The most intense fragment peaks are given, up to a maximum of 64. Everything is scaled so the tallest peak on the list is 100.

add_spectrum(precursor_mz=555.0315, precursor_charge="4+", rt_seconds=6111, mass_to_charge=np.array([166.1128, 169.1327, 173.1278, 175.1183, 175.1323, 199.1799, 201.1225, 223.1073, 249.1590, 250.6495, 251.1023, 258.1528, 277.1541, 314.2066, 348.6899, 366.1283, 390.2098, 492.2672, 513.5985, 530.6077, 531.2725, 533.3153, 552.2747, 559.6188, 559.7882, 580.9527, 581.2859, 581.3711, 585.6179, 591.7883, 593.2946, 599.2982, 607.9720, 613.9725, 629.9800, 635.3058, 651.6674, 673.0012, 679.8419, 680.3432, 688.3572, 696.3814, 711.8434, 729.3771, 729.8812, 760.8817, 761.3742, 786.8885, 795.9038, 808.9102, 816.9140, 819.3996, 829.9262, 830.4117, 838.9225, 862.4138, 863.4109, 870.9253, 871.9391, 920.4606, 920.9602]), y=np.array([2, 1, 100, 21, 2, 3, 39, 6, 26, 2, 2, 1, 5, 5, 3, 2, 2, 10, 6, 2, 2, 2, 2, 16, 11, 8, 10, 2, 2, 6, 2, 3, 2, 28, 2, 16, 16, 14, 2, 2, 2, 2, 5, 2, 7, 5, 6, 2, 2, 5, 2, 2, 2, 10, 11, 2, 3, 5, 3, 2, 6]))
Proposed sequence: unidentified

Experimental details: Field populations of the nitrogen-fixing cyanobacterium Trichodesmium were sampled over a diel cycle in the subtropical Atlantic to follow day-night oscillations of the proteome. Colonies were collected in biological triplicate at several time points, and the study asks how photosynthesis and nitrogen fixation can occur together during the day. Sample conditions: organism: Trichodesmium; material: colonies of mixed morphology; setting: open ocean surface, subtropical Atlantic; extract: SDS protein extract, tryptic digest. Proteolytic enzyme: trypsin. Run on Q Exactive HF.